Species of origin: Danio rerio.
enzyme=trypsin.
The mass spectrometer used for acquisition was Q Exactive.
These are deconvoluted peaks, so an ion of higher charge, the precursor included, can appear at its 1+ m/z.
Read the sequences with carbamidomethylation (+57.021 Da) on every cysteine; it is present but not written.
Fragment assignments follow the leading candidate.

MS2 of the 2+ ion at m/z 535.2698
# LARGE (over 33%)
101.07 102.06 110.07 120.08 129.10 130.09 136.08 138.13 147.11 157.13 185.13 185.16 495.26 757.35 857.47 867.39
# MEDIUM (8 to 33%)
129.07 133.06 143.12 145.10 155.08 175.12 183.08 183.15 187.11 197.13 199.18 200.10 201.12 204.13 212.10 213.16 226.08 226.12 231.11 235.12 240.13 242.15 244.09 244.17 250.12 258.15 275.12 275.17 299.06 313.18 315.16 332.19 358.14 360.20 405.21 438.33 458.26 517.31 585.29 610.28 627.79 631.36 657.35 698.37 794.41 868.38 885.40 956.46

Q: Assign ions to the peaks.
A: 147.11 -> y1 +K; 275.17 -> y2 +Q; 332.19 -> y3 +G; 495.26 -> y4 +Y; 610.28 -> y5 +D; 757.35 -> y6 +F; 885.40 -> y7 +Q; 185.13 -> b2 +LA; 313.18 -> b3 +Q; 129.10 -> y1-H2O; 130.09 -> y1-NH3; 258.15 -> y2-NH3; 315.16 -> y3-NH3; 867.39 -> y7-H2O; 868.38 -> y7-NH3; 157.13 -> a2; 200.10 -> internal AQ; 101.07 -> immonium Q; 120.08 -> immonium F; 136.08 -> immonium Y

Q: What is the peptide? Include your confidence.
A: LAQFDYGQK, confident, 99%

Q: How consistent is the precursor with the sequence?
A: +1.0 ppm, based on a calculated m/z of 535.2693.

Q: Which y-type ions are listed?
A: y1, y2, y3, y4, y5, y6 and y7.

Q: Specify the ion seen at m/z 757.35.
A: Ion y6 is the peak at m/z 757.35: the last 6 residues (FDYGQK), charge 1+.